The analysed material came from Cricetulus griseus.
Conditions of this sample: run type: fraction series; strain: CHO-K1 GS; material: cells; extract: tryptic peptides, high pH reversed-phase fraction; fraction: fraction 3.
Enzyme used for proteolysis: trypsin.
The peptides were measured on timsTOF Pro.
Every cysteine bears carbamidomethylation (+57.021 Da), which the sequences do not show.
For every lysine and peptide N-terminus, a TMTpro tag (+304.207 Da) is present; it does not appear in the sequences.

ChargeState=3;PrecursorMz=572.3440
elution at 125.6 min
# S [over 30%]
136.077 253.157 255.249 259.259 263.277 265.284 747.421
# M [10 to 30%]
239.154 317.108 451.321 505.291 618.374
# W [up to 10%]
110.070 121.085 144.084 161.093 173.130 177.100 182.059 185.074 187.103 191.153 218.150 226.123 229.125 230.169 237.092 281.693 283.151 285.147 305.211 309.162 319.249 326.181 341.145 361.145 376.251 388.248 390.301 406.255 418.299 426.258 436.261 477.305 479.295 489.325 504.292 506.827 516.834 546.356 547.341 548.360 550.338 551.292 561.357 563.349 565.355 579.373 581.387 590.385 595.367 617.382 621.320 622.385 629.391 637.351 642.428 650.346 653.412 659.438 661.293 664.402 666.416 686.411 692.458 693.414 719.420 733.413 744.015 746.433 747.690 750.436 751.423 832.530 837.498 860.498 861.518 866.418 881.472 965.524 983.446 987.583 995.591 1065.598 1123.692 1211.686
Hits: {"AEIELYLQK": "99%"}
Calculated monoisotopic mass: 1714.0162 Da
Intensity explained: 21%
Cleavages seen: 8 of 8
Order not shown by the fragments: none
Assignments: y1 451.321 | y2 579.373 | y3 692.458 | b1 376.251 | b2 505.291 | b3 618.374 | b4 747.421 | b5 860.498 | a3 590.385 | a4 719.420 | imm Y 136.077 | whole tag 305.211